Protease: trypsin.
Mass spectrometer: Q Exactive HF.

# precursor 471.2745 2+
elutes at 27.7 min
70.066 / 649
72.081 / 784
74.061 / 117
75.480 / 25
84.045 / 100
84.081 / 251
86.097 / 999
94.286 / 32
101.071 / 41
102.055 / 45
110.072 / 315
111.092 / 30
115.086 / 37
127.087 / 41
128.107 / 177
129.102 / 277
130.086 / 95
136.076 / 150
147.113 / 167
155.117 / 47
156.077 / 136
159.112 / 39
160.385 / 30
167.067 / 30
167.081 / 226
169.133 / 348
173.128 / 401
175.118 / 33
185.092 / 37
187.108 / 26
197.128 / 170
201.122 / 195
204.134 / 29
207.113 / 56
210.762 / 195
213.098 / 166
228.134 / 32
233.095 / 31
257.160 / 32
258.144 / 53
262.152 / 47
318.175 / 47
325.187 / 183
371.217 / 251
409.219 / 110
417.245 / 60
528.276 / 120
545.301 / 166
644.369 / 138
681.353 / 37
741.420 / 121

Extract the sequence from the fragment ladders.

Precursor: m/z 471.2745; charge: 2+; neutral mass: 940.534 Da.

y series from the C-terminal end, starting value H2O + H+ (19.018):
y1 147.113: +128.095 = K
y2 204.134: +57.021 = G
y3 318.175: +114.041 = N
y4 417.245: +99.070 = V
y5 545.301: +128.056 = Q
y6 644.369: +99.068 = V
y7 741.420: +97.051 = P
Taking the last y ion from MH+ leaves 200.12 = a gap that could be L/I + S, or T + V

Together the steps give [200.12]PVQVNGK, with each open stretch written as its mass.

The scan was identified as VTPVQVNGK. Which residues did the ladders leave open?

Gap 200.12 -> VT (200.116)
The whole peptide comes to 940.534 Da, against 940.534 measured.

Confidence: near certain
Peak labels: {"y1": 147.113, "y2": 204.134, "y3": 318.175, "y4": 417.245, "y5": 545.301, "y6": 644.369, "y7": 741.420, "y7 2+": 371.217, "b2": 201.122, "y1-H2O": 129.102, "y1-NH3": 130.086, "y2-NH3": 187.108, "y5-NH3": 528.276, "a2": 173.128, "internal PV-CO": 169.133, "internal PV": 197.128, "internal VQ": 228.134, "internal PVQ": 325.187, "imm P": 70.066, "imm V": 72.081, "imm T": 74.061, "imm Q-NH3": 84.045, "imm K-NH3": 84.081, "imm Q": 101.071}